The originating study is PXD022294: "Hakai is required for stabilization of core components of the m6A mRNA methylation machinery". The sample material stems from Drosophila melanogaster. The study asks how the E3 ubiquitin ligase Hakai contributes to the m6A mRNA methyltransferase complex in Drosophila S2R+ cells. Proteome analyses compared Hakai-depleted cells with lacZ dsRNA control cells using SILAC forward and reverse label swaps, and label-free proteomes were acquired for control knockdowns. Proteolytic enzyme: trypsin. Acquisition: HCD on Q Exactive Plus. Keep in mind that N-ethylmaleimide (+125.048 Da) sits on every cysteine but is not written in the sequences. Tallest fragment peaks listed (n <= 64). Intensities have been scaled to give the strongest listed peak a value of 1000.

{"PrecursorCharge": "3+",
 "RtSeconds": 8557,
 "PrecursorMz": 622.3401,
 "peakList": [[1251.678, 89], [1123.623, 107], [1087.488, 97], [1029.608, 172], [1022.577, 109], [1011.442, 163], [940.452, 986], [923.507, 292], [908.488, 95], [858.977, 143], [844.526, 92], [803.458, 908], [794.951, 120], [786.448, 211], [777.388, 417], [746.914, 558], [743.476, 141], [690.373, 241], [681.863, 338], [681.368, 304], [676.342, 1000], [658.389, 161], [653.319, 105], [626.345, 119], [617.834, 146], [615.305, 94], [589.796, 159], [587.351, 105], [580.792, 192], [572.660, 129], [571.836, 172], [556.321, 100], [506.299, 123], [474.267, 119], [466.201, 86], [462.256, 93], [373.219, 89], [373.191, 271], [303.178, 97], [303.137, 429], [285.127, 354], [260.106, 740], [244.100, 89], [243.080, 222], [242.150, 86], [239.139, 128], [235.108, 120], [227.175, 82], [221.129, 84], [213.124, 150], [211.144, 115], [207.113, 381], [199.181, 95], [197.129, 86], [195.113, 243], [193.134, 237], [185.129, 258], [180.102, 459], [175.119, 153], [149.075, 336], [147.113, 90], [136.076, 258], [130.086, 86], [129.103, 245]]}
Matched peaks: {"175.119": "y1 +R", "373.219": "y3 +TP", "474.267": "y4 +T", "587.351": "y5 +L", "658.389": "y6 +A", "786.448": "y7 +Q", "923.507": "y8 +H", "462.256": "y8++", "1022.577": "y9 +V", "1123.623": "y10 +T", "1251.678": "y11 +Q", "626.345": "y11++", "690.373": "y12++ +Q", "803.458": "y14++ +LL", "260.106": "b2 +MQ", "373.191": "b3 +L", "617.834": "y11-NH3++", "681.368": "y12-H2O++", "681.863": "y12-NH3++", "794.951": "y14-NH3++", "858.977": "y15-NH3++", "243.080": "b2-NH3"}
Assignment: MQLLQQTVHQALTTPR, probability 0.99
Modified residues: none
Calculated mass: 1863.9989 Da
Precursor mass error: -0.2 ppm
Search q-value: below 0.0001